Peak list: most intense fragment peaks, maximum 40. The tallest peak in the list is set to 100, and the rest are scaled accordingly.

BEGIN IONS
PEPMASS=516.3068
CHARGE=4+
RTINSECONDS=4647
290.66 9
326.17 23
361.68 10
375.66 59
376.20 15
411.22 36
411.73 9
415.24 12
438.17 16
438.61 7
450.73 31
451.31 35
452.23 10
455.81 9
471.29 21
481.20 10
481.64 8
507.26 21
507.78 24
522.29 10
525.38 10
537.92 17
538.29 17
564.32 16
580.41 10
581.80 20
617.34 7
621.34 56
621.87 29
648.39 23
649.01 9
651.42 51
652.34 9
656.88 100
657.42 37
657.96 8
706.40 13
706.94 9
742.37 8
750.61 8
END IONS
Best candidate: [+304.2071]-FQAVANNLAAHVAK[+304.2071] (prob. 99%)
Modifications: a TMTpro tag on the N-terminus and a TMTpro tag on K14
Formula: C81[13C]14H154N22[15N]4O24
Theoretical neutral mass: 2061.1980 Da
Mass error: +0.0 ppm
Matched intensity: 49%
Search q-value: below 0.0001
Protein match: Elongation factor Ts (tsf, A0A291QGI1)
Position in protein: 91-104
Protein's organism: Streptomyces formicae
Neutral mass: 2061.198 Da
Order taken from the database: F1-Q2, A5-N6, A10-V12
Annotation: y10 3+ 438.61, y6 2+ 450.73, y1 451.31, y7 2+ 507.78, y2 522.29, b7 2+ 525.38, y8 2+ 564.32, b2 580.41, b8 2+ 581.80, b9 2+ 617.34, y3 or y9 2+ 621.34, b3 651.42, b3 iso1 652.34, y10 2+ 656.88, y11 2+ 706.40, y12 2+ 742.37

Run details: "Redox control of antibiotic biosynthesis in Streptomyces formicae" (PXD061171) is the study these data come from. The material is from Streptomyces formicae. The sample: material: whole-cell biomass; medium: SFM agar; time: 5 days growth. Proteins were digested with trypsin. Instrument: Orbitrap Eclipse (fragmentation by CID). Fragments were measured at unit resolution, so match them within 0.5 m/z.